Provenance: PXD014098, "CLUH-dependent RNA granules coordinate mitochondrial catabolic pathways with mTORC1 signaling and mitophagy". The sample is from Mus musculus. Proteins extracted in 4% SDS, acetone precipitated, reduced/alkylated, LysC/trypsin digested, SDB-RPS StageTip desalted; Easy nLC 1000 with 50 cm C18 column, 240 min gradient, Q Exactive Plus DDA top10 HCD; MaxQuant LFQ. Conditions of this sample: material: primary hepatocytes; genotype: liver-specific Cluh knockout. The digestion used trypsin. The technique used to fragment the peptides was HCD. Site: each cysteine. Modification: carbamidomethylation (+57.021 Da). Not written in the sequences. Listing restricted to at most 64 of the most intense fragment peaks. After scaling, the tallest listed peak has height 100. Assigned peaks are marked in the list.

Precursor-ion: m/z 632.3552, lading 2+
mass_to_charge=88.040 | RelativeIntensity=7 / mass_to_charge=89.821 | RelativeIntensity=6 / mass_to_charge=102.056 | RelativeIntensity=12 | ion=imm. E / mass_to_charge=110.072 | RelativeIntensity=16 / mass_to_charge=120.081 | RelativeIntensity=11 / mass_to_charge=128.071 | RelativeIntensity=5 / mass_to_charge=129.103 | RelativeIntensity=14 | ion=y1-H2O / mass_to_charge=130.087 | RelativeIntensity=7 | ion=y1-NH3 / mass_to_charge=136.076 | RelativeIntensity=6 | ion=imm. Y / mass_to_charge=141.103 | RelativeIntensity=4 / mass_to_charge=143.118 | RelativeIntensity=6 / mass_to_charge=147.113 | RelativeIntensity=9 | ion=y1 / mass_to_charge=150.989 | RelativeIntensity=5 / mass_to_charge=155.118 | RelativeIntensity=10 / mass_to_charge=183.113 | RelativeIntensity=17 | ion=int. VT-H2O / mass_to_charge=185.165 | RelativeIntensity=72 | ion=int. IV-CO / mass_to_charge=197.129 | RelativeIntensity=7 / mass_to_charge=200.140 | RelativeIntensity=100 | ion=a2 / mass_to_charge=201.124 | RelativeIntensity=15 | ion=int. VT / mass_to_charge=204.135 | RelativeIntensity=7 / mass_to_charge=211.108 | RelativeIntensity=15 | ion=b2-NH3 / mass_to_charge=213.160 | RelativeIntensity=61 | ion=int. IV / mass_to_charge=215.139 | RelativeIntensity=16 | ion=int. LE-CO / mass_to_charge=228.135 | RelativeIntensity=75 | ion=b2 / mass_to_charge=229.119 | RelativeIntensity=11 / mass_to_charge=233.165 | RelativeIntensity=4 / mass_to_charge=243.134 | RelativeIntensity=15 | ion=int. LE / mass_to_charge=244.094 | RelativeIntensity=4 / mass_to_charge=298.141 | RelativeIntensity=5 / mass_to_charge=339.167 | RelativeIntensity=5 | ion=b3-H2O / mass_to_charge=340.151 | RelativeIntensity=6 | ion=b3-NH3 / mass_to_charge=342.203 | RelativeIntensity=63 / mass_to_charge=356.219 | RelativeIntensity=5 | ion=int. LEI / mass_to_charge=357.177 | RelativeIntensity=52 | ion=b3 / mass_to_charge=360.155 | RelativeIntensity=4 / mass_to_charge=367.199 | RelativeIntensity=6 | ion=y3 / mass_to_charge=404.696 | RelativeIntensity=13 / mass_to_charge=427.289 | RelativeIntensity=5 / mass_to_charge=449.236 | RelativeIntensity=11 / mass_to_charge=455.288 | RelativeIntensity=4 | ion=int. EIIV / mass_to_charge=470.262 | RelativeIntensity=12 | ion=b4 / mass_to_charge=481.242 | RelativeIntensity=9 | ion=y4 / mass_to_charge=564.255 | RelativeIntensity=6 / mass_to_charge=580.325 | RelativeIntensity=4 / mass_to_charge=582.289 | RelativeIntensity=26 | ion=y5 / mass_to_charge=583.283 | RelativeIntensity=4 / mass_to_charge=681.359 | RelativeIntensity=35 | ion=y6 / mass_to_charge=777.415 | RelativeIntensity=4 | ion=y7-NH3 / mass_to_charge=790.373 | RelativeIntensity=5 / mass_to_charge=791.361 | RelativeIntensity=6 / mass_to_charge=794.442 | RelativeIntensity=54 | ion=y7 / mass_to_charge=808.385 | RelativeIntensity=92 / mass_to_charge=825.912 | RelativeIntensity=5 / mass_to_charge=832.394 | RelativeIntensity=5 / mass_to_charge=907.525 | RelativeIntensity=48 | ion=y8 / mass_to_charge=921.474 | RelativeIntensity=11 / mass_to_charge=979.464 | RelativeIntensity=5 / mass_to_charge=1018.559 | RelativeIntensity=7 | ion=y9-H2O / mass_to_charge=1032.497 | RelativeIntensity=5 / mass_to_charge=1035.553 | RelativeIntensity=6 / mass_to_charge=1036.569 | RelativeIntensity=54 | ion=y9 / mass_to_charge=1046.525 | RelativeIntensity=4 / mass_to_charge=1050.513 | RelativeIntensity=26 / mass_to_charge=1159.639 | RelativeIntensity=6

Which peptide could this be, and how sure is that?
NLEIIVTNGYK 90%

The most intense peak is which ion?
You are looking at a2 at m/z 200.140, which corresponds to the first 2 residues (NL), charge 1+, minus CO.

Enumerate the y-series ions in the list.
y1, y3, y4, y5, y6, y7, y8 and y9.